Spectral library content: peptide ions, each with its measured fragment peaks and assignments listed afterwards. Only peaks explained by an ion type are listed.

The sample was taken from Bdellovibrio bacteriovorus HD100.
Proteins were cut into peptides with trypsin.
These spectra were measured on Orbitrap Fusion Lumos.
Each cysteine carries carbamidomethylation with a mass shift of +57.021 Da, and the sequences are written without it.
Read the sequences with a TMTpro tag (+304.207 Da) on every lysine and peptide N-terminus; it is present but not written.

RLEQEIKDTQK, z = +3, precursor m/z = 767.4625
[305.216, 191] tag ion
[451.319, 408] y1
[461.318, 126] b1
[579.380, 143] y2
[614.385, 68] y5 2+
[670.923, 134] y6 2+
[680.426, 653] y3
[753.469, 237] b7 2+
[761.787, 736] prec-NH3 3+
[795.457, 213] y4
[802.474, 90] b8-NH3 2+
[810.981, 1000] b8 2+
[861.507, 116] b9 2+
[925.539, 187] b10 2+
[960.548, 241] b5
[1620.966, 112] b8
How sure: 99%

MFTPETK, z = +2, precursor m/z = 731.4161
[305.214, 220] tag ion
[310.138, 23] int TPE-H2O
[328.147, 19] int TPE
[408.258, 157] a1
[436.254, 464] b1
[451.319, 225] y1
[552.366, 224] y2
[555.327, 107] a2
[583.322, 345] b2
[656.375, 116] a3
[666.358, 45] b3-H2O
[684.369, 623] b3
[722.410, 48] prec-H2O 2+
[760.448, 34] y4-H2O
[778.462, 1000] y4
[879.509, 198] y5
[882.466, 40] a5
[910.461, 122] b5
[1011.509, 58] b6
[1026.577, 174] y6
How sure: 99%

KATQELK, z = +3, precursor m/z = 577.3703
[305.213, 401] tag ion
[369.262, 296] b1 2+
[404.781, 228] b2 2+
[451.320, 916] y1
[455.304, 279] b3 2+
[519.334, 416] b4 2+
[564.404, 576] y2
[583.854, 1000] b5 2+
[640.398, 594] b6 2+
[675.431, 107] y3-H2O
[693.447, 493] y3
[804.484, 99] y4-NH3
[808.550, 130] b2
[821.508, 232] y4
[922.551, 417] y5
[993.595, 630] y6
[1037.659, 128] b4
[1166.700, 257] b5
How sure: 99%